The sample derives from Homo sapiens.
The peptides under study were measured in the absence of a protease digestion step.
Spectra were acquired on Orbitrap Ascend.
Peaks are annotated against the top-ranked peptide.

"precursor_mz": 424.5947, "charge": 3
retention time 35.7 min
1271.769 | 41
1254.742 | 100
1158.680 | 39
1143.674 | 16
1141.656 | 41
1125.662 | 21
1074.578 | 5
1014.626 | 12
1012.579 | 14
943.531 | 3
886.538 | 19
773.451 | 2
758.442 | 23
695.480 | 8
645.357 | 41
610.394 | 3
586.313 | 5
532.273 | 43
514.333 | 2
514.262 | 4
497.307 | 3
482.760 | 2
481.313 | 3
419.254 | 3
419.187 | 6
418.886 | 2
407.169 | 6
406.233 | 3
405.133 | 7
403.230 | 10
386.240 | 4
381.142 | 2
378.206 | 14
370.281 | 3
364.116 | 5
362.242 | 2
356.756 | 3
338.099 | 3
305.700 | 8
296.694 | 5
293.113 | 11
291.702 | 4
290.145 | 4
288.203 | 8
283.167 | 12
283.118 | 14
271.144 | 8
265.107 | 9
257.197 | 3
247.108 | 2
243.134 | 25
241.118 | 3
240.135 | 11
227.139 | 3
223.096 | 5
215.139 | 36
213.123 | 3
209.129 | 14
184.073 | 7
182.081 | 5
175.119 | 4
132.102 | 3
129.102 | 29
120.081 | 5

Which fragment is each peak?
y(1) +I	132.102
y(2) +R	288.203
y(3) +D	403.230
y(4) +E	532.273
y(5) +L	645.357
y(6) +L	758.442
y(7) +K	886.538
y(8) +K	1014.626
y(9) +E	1143.674
b(3) +KEK	386.240
b(4) +K	514.333
y(4)-H2O	514.262
y(9)-H2O	1125.662
b(2)-H2O	240.135
b(2)-NH3	241.118
b(4)-NH3	497.307
b(5)-NH3	610.394
b(5)-NH3++	305.700
b(6)-NH3++	362.242
parent	1271.769
KKL internal	370.281

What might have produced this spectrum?
KEKKLLEDRI
Reliability: firm

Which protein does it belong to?
Myosin-9 (MYH9, P35579), residues 992 to 1001.

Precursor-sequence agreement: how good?
The error is +1.1 ppm, given a calculated m/z of 424.5942.

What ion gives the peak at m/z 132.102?
Peak at m/z 132.102, assigned y(1): the last residue (I), charge 1+.